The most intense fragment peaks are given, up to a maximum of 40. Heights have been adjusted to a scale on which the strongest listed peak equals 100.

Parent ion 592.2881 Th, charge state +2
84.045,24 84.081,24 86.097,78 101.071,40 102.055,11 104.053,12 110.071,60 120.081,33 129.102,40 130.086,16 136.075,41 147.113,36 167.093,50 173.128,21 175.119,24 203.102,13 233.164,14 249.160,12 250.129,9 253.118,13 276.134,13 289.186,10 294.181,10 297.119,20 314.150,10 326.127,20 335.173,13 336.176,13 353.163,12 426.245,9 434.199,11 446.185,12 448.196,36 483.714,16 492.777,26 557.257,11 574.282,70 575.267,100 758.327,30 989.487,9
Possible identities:
#1 H(+57.02)MGLFDHAAK, 0.75
#2 (+57.02)-HMGLFDHAAK, 0.15
Source protein: Isocitrate dehydrogenase [NAD] subunit alpha, mitochondrial (Idh3a, Q9D6R2)
Residues: 317-326
Protein's organism: Mus musculus
Measured neutral mass: 1182.562 Da
Annotation, taking the likeliest candidate: y1 147.11, y3 289.19, y4 426.25, y9 989.49, b2 326.13, b6 758.33, b7 2+ 448.20, b8 2+ 483.71, y1-H2O 129.10, y1-NH3 130.09, a1 167.09, immonium K-NH3 84.08, immonium L/I 86.10, immonium M 104.05, immonium H 110.07, immonium F 120.08

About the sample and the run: Species sampled: Mus musculus. Recorded for this sample: genotype: wild type. Digestion: trypsin. The measurements used Q Exactive Plus as the mass spectrometer and HCD for fragmentation.